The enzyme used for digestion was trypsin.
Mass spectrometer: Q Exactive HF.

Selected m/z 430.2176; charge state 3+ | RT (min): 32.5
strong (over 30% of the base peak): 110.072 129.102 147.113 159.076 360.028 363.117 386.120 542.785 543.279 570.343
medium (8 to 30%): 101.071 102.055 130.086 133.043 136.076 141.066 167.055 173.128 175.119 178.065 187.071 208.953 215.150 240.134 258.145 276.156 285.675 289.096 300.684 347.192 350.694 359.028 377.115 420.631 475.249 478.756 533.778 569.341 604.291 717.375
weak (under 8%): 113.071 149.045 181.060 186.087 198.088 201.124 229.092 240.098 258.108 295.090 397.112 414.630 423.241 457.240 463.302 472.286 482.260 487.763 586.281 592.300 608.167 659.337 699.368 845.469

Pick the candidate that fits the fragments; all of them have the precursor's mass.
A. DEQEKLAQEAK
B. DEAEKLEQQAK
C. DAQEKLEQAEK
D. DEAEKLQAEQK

The answer is DAQEKLEQAEK, option C.

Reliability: very strong
Ions assigned: {"101.071": "immonium Q", "102.055": "immonium E", "129.102": "y1-H2O", "130.086": "y1-NH3", "147.113": "y1", "159.076": "a2", "187.071": "b2", "258.145": "y2-H2O", "276.156": "y2", "347.192": "y3", "423.241": "y7(2+)", "457.240": "y4-H2O", "475.249": "y4", "478.756": "y8-H2O(2+)", "487.763": "y8(2+)", "542.785": "y9-H2O(2+)", "543.279": "y9-NH3(2+)", "586.281": "y5-H2O", "604.291": "y5", "699.368": "y6-H2O", "717.375": "y6", "845.469": "y7"}